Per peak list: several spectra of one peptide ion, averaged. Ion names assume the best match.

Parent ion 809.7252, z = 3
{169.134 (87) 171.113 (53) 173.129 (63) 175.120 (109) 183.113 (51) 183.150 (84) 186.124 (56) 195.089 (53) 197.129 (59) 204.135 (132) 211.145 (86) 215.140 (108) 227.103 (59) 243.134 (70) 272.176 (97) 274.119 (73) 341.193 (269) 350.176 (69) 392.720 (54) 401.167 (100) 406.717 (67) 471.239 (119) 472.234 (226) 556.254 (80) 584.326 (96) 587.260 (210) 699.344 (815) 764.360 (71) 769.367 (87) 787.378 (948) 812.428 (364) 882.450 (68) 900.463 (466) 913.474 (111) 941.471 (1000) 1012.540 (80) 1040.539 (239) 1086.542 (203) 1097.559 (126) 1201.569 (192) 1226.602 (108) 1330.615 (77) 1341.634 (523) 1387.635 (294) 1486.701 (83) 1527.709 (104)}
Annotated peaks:
204.135,y2 +GK
341.193,y3 +H
472.234,y4 +M
587.260,y5 +D
787.378,y7 +SL
900.463,y8 +I
1086.542,y9 +W
1201.569,y10 +D
1330.615,y11 +E
1387.635,y12 +G
1486.701,y13 +V
699.344,b7
350.176,b7(2+)
812.428,b8 +I
406.717,b8(2+)
941.471,b9 +E
471.239,b9(2+)
1040.539,b10 +V
1097.559,b11 +G
1226.602,b12 +E
1341.634,b13 +D
1527.709,b14 +W
764.360,b14(2+)
186.124,y2-H2O
769.367,y7-H2O
882.450,y8-H2O
913.474,a9
1012.540,a10
195.089,internal HG
215.140,internal IE-CO
243.134,internal IE
401.167,internal VGED
Top candidate: LRDAGADIEVGEDWISLDMHGK - 99%
Chemical formula: C104H163N29O36S
Calculated mass: 2426.1536 Da
Intensity explained: 88%
Source protein: UDP-N-acetylglucosamine 1-carboxyvinyltransferase (murA, P0A749)
Residues whose order the peaks leave open: L1-D7, S16-L17, G21-K22

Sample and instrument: Sampled organism(s): Escherichia coli. Dissociation method: HCD.